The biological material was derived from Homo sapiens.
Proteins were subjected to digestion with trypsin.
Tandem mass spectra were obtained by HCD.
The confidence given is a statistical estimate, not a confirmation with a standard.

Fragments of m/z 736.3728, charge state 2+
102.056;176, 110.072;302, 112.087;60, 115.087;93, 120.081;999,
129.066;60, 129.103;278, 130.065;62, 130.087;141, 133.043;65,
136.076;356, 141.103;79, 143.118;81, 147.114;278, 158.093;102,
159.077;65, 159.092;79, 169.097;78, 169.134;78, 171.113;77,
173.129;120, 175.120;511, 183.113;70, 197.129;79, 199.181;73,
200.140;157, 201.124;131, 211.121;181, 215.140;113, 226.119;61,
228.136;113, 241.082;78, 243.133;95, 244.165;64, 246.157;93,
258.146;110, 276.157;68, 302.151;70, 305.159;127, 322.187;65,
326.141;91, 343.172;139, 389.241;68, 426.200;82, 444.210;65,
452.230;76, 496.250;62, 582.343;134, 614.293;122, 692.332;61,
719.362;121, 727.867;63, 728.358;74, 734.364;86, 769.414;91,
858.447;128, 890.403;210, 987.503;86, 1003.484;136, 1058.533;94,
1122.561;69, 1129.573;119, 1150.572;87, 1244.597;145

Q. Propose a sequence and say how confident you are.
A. ARDAAEFELFFR (confident)

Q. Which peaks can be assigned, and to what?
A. {"102.06": "E immonium", "112.09": "R-NH3 immonium", "120.08": "F immonium", "158.09": "y1-NH3", "175.12": "y1", "211.12": "b2-NH3", "215.14": "int(EL-CO)", "243.13": "int(EL)", "305.16": "y2-NH3", "322.19": "y2", "326.14": "b3-NH3", "343.17": "b3", "452.23": "y3-NH3", "582.34": "y4", "614.29": "b6", "692.33": "y11-NH3^2+", "727.87": "parent-NH3^2+", "858.45": "y6", "890.40": "b8", "987.50": "y7", "1003.48": "b9", "1058.53": "y8", "1122.56": "a10", "1129.57": "y9", "1150.57": "b10", "1244.60": "y10"}

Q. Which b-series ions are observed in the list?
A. b3, b6, b8, b9 and b10.